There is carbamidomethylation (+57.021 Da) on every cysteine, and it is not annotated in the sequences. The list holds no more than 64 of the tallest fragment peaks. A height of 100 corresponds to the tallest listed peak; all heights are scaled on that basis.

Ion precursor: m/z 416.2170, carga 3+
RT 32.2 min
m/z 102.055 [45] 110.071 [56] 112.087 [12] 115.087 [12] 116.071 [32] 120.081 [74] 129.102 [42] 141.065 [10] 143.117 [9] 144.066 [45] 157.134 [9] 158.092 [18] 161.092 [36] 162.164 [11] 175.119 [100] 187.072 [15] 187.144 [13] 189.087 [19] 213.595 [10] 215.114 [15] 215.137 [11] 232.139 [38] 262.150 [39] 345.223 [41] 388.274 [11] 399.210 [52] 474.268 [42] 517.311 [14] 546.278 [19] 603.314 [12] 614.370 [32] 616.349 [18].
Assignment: TSDRAIEELGR
Confidence in the match: 99%
Share of listed intensity explained: 41%
Cleavages seen: 6 of 10
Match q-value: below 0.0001
Measured neutral mass: 1245.629 Da
Assigned peaks: 102.06 is immonium E, 112.09 is immonium R-NH3, 158.09 is y1-NH3, 161.09 is a2, 175.12 is y1, 189.09 is b2, 215.11 is y2-NH3, 232.14 is y2, 345.22 is y3, 474.27 is y4, 603.31 is y5

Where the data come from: The sample material stems from Microbacterium sp. LEw-1055. The sample: strain: Viu22. Cleaved with trypsin. Instrument used: Q Exactive HF.